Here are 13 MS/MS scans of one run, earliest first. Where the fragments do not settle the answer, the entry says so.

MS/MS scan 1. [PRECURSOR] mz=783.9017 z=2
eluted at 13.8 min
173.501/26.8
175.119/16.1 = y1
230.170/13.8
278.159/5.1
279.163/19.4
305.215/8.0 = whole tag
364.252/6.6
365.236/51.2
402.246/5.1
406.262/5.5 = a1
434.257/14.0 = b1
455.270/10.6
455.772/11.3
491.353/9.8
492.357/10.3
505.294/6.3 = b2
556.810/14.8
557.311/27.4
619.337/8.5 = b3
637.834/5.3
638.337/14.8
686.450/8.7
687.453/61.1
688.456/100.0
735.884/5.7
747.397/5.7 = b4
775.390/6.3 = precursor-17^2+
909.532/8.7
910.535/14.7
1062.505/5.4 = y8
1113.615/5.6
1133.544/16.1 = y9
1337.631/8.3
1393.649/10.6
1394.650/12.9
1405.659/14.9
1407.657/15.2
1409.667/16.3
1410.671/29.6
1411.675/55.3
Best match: (+304.21)-EANQQQQFNR (prob. 0.90)
Formula: C59[13C]7H104N20[15N]2O22; Theoretical neutral mass: 1565.7871 Da

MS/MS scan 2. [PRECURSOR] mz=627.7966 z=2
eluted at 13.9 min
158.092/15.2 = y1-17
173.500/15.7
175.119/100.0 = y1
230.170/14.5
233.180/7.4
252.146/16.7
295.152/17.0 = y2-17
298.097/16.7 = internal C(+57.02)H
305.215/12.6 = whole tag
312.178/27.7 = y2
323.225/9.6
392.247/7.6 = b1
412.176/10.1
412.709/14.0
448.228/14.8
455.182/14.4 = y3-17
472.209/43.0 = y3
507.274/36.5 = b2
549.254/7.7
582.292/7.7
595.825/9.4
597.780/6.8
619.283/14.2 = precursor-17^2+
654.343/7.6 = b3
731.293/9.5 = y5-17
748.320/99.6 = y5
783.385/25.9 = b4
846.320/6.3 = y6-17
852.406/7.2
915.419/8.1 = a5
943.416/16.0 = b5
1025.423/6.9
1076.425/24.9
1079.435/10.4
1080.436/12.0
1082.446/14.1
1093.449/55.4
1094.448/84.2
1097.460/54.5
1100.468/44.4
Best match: (+304.21)-SDFEC(+57.02)HR (prob. 0.99)
Formula: C46[13C]7H80N14[15N]2O17S; Theoretical neutral mass: 1253.5784 Da; From protein: Protein disulfide isomerase Creld1 (Creld1, Q4V7F2)

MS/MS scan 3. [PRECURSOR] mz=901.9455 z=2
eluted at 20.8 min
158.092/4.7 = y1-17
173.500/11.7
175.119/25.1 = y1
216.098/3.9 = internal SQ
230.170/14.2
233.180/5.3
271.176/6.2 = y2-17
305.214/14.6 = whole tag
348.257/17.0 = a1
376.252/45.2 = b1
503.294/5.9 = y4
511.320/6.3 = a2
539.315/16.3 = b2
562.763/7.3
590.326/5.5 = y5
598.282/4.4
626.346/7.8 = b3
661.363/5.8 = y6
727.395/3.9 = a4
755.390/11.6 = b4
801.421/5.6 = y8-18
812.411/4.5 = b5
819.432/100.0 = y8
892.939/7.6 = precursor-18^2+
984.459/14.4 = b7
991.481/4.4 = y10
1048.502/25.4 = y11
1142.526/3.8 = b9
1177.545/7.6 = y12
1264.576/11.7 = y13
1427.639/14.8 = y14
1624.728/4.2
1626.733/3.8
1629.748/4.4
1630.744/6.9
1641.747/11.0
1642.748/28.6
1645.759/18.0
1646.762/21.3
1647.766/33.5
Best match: (+304.21)-AYSEGGDGTASSQIR (prob. 0.99)
Formula: C68[13C]7H120N20[15N]2O29; Theoretical neutral mass: 1801.8767 Da; From protein: Contactin-5 (Cntn5, P97527)

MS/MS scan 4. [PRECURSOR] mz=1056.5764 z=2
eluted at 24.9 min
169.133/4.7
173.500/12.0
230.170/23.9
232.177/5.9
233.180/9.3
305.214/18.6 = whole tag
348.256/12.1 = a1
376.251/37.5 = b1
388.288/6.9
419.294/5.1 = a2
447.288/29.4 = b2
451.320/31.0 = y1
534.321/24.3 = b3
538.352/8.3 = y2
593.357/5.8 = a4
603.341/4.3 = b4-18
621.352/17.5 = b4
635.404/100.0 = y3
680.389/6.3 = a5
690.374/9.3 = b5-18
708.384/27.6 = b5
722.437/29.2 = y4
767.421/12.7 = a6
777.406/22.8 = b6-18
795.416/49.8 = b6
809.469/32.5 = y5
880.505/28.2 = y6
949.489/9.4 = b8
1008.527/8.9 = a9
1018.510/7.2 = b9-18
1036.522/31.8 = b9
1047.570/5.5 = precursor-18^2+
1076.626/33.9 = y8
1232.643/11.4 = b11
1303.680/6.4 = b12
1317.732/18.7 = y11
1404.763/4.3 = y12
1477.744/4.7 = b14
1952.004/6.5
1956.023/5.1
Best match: (+304.21)-AASSSSPGSPVASSPSK(+304.21) (prob. 0.99)
Formula: C77[13C]14H152N20[15N]4O32; Theoretical neutral mass: 2111.1356 Da; From protein: Golgi brefeldin A resistant guanine nucleotide exchange factor 1 (Gbf1, F1M8X9)

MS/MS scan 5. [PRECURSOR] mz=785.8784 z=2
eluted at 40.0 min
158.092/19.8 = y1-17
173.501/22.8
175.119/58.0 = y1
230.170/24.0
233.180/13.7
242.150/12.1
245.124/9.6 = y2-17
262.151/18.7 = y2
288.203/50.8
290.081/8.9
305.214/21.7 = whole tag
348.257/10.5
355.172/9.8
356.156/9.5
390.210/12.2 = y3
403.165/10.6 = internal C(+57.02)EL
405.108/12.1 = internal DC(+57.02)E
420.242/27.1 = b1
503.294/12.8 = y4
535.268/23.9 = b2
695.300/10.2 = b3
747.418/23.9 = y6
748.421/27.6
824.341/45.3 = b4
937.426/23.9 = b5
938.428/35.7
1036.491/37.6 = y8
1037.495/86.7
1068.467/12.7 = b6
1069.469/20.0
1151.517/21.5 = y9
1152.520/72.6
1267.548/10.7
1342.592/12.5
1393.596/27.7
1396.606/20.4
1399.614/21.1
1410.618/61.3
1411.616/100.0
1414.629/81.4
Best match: (+304.21)-DDC(+57.02)ELMLQSR (prob. 0.99)
Formula: C57[13C]7H108N16[15N]2O23S2; Theoretical neutral mass: 1569.7452 Da

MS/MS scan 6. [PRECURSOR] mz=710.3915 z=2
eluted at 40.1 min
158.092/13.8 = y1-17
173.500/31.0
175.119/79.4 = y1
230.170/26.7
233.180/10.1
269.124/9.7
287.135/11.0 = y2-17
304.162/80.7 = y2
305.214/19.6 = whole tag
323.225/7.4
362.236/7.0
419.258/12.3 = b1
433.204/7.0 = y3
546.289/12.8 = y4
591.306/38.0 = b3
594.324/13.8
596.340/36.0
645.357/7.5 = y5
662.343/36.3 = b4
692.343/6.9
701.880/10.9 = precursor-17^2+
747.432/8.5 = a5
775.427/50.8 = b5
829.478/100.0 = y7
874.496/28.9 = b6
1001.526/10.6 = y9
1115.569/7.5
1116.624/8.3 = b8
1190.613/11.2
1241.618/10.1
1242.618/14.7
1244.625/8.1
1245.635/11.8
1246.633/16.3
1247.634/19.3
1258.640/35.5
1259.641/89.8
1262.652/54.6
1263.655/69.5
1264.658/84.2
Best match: (+304.21)-NGDALVLEER (prob. 0.99)
Formula: C54[13C]7H103N15[15N]2O21; Theoretical neutral mass: 1418.7690 Da

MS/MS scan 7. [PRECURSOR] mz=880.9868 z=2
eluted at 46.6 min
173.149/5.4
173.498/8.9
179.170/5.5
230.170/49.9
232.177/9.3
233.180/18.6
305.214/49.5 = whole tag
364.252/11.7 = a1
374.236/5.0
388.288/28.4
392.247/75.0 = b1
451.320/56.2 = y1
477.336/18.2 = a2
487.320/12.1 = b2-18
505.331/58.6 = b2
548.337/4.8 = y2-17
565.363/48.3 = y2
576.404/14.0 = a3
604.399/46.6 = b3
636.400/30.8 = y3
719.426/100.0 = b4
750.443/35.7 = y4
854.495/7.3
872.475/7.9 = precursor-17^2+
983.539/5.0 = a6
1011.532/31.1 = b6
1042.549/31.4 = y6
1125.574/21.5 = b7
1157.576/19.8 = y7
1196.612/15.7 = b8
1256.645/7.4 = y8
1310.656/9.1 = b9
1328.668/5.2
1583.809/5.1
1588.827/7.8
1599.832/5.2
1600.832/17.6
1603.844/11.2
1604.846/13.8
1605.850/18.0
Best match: (+304.21)-SLVDYENANK(+304.21) (prob. 0.99)
Formula: C65[13C]14H127N15[15N]4O25; Theoretical neutral mass: 1759.9602 Da; From protein: Sorting nexin (Snx6, F7FPM8)

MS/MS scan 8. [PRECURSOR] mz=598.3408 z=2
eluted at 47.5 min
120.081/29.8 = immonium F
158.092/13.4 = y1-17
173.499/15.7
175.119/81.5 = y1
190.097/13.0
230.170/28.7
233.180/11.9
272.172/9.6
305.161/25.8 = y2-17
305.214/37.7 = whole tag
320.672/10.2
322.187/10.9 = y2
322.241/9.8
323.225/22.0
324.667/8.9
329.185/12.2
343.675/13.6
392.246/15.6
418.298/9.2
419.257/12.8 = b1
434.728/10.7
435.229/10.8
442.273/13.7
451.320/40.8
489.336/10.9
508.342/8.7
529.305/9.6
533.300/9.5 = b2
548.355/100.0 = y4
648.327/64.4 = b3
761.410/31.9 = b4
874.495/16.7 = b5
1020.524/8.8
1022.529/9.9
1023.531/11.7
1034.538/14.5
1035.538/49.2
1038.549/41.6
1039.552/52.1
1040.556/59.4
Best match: (+304.21)-NNDLLFR (prob. 0.99)
Formula: C47[13C]7H87N13[15N]2O15; Theoretical neutral mass: 1194.6682 Da

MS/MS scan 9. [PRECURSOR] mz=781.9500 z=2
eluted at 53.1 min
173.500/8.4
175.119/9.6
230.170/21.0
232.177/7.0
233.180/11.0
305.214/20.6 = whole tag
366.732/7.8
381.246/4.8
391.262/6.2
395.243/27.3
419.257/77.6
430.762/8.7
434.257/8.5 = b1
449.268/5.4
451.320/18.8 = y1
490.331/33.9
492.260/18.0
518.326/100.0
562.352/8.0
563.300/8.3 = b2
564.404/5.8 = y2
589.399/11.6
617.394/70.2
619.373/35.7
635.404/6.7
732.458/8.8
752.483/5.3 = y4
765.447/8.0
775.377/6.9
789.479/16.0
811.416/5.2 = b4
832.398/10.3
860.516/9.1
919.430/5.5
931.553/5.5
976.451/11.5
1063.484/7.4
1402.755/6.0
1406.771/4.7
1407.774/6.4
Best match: (+304.21)-EETFSTLK(+304.21) (prob. 0.90)
Formula: C58[13C]14H117N11[15N]4O22; Theoretical neutral mass: 1561.8849 Da

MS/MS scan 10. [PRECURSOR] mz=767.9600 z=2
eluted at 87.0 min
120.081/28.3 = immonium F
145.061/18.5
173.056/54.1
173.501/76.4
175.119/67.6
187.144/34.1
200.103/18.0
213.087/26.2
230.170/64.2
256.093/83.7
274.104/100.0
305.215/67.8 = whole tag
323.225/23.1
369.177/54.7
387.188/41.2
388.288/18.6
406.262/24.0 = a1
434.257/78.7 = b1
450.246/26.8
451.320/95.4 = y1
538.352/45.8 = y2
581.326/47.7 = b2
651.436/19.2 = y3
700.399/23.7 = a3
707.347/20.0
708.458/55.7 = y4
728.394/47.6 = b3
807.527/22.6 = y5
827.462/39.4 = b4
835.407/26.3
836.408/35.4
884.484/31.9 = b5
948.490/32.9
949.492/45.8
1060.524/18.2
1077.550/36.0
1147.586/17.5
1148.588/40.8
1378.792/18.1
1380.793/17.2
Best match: (+304.21)-EFFVGLSK(+304.21) (prob. 0.99)
Formula: C61[13C]14H117N11[15N]4O18; Theoretical neutral mass: 1533.9052 Da

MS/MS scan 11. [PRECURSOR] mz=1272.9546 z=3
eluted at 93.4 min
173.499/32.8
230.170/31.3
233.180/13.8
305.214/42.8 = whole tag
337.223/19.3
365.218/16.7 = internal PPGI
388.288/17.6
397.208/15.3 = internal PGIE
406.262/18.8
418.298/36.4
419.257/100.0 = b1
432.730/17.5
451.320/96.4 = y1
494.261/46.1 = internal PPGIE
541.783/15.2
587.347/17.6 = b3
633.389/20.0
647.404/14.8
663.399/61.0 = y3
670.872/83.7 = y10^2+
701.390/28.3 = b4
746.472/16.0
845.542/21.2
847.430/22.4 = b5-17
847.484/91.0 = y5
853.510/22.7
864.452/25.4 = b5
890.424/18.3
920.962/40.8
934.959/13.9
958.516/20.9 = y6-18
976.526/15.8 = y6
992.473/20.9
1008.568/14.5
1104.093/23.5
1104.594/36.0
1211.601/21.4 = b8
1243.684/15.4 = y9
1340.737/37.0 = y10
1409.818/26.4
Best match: (+304.21)-NPANYFAEVEQM(+15.99)AFDPSNMPPGIEPSPDK(+304.21) (prob. 0.60) or (+304.21)-NPANYFAEVEQMAFDPSNM(+15.99)PPGIEPSPDK(+304.21) (prob. 0.30)
These differ only in where the modification sits.
From protein: Catalase (Cat, P04762)

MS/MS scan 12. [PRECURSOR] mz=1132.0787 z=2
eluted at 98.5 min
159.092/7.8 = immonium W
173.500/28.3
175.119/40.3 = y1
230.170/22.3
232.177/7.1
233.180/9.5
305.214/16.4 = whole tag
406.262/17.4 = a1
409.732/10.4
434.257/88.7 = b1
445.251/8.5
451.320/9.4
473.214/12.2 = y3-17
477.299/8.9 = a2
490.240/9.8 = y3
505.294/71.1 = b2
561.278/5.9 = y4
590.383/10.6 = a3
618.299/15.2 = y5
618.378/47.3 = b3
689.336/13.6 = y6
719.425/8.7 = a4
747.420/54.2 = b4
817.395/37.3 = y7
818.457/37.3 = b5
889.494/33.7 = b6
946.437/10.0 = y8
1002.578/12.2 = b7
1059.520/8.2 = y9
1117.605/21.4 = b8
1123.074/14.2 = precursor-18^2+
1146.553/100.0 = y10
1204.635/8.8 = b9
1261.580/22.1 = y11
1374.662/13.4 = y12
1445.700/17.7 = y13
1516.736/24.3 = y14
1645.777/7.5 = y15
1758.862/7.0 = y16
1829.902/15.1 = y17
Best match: (+304.21)-EALEAALDSLEQAGAWER (prob. 0.99)
Formula: C92[13C]7H156N24[15N]2O34; Theoretical neutral mass: 2262.1453 Da; From protein: RCG21708, isoform CRA_a (Mettl27, A6J0G7)

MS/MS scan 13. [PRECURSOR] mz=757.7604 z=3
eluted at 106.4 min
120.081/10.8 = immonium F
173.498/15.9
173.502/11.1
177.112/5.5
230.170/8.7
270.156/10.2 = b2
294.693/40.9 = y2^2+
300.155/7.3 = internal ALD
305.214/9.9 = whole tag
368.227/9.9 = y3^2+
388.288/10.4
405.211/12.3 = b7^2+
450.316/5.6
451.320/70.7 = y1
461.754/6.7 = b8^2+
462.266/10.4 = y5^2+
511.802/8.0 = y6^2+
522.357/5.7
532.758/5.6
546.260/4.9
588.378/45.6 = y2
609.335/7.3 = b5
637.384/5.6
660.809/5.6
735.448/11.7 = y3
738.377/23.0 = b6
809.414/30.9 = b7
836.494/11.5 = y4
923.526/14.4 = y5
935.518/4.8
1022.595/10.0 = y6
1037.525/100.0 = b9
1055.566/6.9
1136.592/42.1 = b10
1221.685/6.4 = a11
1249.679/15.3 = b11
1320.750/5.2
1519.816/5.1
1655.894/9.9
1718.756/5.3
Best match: (+42.01)-ARPLEEALDVIVSTFHK(+304.21) (prob. 0.99)
Formula: C97[13C]7H168N24[15N]2O30; Theoretical neutral mass: 2270.2595 Da; From protein: Protein S100-A4 (S100a4, P05942)

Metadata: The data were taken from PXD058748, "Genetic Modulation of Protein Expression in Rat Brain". Sample: Rattus norvegicus. Conditions of this sample: material: whole brain. Digestion enzyme: trypsin. The measurements used Orbitrap Fusion as the mass spectrometer and HCD for fragmentation.